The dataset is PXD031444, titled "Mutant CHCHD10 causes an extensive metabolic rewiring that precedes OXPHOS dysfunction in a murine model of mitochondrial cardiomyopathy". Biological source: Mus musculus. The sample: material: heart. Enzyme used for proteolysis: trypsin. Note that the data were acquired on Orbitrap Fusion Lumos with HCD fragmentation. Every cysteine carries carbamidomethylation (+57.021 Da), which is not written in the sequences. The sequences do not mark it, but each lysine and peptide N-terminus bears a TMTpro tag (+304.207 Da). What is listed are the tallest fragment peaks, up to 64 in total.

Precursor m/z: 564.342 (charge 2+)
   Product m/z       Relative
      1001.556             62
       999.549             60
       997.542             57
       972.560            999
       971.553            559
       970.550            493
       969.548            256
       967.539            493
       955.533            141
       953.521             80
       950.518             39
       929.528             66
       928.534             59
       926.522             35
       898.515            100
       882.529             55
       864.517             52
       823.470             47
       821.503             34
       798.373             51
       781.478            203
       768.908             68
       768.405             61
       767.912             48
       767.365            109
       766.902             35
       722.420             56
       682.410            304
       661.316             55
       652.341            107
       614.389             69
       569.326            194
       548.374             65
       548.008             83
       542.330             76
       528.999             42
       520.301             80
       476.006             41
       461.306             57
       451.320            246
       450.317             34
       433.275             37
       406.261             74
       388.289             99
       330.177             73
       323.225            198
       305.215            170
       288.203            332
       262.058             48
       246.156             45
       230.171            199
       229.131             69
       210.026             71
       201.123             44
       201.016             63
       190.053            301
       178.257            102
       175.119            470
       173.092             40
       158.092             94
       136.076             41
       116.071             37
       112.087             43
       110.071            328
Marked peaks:
- 112.09: Imm-R-17
- 136.08: Imm-Y
- 158.09: y1-17
- 175.12: y1
- 229.13: y2-17
- 246.16: y2
- 305.22: tag ion
- 330.18: y3-17
- 406.26: b1
- 542.33: y5-17
- 569.33: b2
- 682.41: b3
- 722.42: y6
- 781.48: b4
- 864.52: b5-18
- 882.53: b5
Top hit: TYLVTAR (confident, 99%)
Formula: C45[13C]7H87N11[15N]2O14 | Share of listed intensity explained: 23% | Backbone bonds with an ion: 6 of 6 | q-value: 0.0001 | Precursor neutral mass: 1126.669 Da